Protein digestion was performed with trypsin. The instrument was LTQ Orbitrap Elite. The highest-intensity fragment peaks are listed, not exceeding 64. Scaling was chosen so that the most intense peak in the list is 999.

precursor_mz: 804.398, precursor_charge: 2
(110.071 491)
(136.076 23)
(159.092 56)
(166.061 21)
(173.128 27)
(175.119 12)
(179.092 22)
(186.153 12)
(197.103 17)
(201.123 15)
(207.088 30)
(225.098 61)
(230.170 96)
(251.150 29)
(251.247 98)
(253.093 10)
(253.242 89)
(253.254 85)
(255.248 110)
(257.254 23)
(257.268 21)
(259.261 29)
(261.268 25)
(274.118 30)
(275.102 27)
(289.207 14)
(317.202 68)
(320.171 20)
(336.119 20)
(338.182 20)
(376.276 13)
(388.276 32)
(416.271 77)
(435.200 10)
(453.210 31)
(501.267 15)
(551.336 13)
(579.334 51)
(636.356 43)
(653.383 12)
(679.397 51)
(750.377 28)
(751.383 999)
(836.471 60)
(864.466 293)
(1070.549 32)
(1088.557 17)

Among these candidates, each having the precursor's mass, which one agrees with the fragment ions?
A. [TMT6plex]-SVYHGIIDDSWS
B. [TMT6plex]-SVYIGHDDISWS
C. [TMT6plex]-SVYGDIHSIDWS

Which one? C, [TMT6plex]-SVYGDIHSIDWS.

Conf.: secure, 99%
Fragment ions: 751.383 b5, 110.071 H immonium, 864.466 b6, 230.170 whole tag, 416.271 b2, 317.202 b1, 225.098 internal HS, 836.471 a6, 159.092 W immonium, 579.334 b3, 636.356 b4, 1070.549 b8-H2O, 388.276 a2, 453.210 internal DIHS, 207.088 internal HS-H2O, 274.118 y2-H2O, 251.150 internal IH, 173.128 internal SI-CO, 136.076 Y immonium, 336.119 internal YGD, 320.171 internal IHS-H2O, 338.182 internal IHS, 1088.557 b8, 197.103 internal HS-CO, 501.267 b7++, 201.123 internal SI, 289.207 a1, 551.336 a3